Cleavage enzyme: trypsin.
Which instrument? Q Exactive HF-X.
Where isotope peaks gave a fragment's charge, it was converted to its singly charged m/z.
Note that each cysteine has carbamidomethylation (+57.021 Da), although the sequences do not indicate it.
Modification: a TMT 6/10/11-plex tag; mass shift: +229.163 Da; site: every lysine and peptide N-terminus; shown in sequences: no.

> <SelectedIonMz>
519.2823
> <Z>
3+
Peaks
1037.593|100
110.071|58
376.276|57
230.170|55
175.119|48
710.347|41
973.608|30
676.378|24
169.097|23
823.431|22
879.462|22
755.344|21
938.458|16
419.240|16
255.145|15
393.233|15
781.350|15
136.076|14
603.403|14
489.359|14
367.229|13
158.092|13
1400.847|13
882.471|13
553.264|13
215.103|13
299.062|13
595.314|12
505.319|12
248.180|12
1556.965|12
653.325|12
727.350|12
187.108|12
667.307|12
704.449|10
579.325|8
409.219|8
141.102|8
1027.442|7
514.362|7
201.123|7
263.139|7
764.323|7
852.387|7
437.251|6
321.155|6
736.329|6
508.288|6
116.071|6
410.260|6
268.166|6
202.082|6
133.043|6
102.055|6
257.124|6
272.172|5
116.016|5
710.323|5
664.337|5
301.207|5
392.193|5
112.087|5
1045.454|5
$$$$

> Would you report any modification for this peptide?
No.

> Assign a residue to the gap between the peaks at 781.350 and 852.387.
Here the gap is 71.037, a match for alanine (A) with its residue mass of 71.037.

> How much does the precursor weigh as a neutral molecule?
It is 1554.825 Da, since (m/z − 1.00728) × 3 gives that value.

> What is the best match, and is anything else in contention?
YCNNATNLK, almost certain, 99%

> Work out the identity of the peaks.
376.276 (y1) | 489.359 (y2) | 603.403 (y3) | 704.449 (y4) | 393.233 (b1) | 553.264 (b2) | 667.307 (b3) | 781.350 (b4) | 852.387 (b5) | 764.323 (b4-NH3) | 133.043 (imm C(cam)) | 136.076 (imm Y) | 230.170 (cleaved tag)

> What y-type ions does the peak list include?
y1, y2, y3 and y4.

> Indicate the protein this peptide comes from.
NADPH oxidase 2 (CYBB, P04839), residues 427 to 435.

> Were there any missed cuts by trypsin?
No, none.